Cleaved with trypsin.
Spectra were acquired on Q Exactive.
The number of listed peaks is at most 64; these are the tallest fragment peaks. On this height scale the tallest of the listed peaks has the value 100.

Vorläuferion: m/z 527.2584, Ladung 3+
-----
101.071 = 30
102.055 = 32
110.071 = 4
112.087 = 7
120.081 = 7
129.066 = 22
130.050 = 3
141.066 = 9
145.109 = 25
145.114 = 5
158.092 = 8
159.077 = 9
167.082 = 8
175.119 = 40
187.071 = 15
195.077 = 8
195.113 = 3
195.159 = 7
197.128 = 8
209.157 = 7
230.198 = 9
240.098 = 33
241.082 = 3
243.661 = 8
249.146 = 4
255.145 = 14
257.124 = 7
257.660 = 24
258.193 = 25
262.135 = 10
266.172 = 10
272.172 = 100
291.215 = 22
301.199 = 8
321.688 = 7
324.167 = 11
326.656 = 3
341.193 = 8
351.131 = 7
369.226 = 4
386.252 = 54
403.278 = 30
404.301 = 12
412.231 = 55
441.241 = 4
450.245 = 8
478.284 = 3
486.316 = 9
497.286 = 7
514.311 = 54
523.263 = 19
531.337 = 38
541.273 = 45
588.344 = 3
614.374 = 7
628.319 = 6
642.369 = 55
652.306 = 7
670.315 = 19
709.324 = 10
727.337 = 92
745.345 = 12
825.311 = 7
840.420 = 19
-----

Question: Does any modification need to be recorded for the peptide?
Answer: Yes, specifically an iTRAQ 4-plex tag on the N-terminus and phosphorylation on S10.

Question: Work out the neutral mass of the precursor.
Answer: The expression (m/z − 1.00728) × 3 evaluates to 1578.753 Da.

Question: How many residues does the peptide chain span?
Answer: The peptide is 12 residues long.

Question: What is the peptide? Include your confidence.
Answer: (itraq4)-IQQQLGEEAS(ph)PR [99%]

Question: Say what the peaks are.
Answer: immonium Q 101.071, immonium E 102.055, immonium R-NH3 112.087, tag ion 145.109, y1-NH3 158.092, int GE-CO 159.077, y1 175.119, int GE 187.071, a1 230.198, y2-NH3 255.145, int QQ 257.124, b1 258.193, y2 272.172, y3-H3PO4 341.193, b2-NH3 369.226, b2 386.252, y4-H3PO4 412.231, a3 486.316, b3-NH3 497.286, b3 514.311, y5-H3PO4 541.273, a4 614.374, b4 642.369, y6-H3PO4 670.315, y7-H3PO4 727.337, y7 825.311, y8-H3PO4 840.420